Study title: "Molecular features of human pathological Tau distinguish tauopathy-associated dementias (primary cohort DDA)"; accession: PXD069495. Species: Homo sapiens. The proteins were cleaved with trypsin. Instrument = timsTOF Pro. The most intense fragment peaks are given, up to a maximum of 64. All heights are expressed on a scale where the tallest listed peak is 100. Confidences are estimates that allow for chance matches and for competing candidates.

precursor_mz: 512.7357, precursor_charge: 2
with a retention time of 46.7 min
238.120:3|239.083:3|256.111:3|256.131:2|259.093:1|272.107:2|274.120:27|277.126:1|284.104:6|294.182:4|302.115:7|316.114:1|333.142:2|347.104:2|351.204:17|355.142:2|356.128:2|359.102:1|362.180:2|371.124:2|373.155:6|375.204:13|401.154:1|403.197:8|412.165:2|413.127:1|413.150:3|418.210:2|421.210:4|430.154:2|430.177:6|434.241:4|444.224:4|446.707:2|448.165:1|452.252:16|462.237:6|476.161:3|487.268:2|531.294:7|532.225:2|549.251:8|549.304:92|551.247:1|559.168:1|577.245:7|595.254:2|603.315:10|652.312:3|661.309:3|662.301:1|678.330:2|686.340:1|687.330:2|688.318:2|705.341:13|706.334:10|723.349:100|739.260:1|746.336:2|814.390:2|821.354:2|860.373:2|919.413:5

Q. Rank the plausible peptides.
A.
1. DWC[Propionamide]PTGFK, high

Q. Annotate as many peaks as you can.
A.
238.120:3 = internal PTG-H2O|239.083:3 = ?|256.111:3 = ?|256.131:2 = internal PTG|259.093:1 = ?|272.107:2 = internal C[Propionamide]P|274.120:27 = a2|277.126:1 = ?|284.104:6 = b2-H2O|294.182:4 = y2|302.115:7 = b2|316.114:1 = ?|333.142:2 = ?|347.104:2 = ?|351.204:17 = y3|355.142:2 = internal C[Propionamide]PT-H2O|356.128:2 = ?|359.102:1 = ?|362.180:2 = y6²⁺|371.124:2 = ?|373.155:6 = internal C[Propionamide]PT|375.204:13 = ?|401.154:1 = ?|403.197:8 = internal PTGF|412.165:2 = ?|413.127:1 = ?|413.150:3 = ?|418.210:2 = ?|421.210:4 = ?|430.154:2 = ?|430.177:6 = internal C[Propionamide]PTG|434.241:4 = y4-H2O|444.224:4 = ?|446.707:2 = y7-NH3²⁺|448.165:1 = a3|452.252:16 = y4|462.237:6 = ?|476.161:3 = b3|487.268:2 = ?|531.294:7 = y5-H2O|532.225:2 = ?|549.251:8 = ?|549.304:92 = y5|551.247:1 = ?|559.168:1 = ?|577.245:7 = ?|595.254:2 = ?|603.315:10 = ?|652.312:3 = ?|661.309:3 = ?|662.301:1 = ?|678.330:2 = ?|686.340:1 = ?|687.330:2 = ?|688.318:2 = ?|705.341:13 = y6-H2O|706.334:10 = ?|723.349:100 = y6|739.260:1 = ?|746.336:2 = ?|814.390:2 = ?|821.354:2 = ?|860.373:2 = ?|919.413:5 = ?

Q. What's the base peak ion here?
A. Identity of m/z 723.349: y6 - the last 6 residues (CPTGFK), charge 1+.

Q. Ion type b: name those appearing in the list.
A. b2 and b3.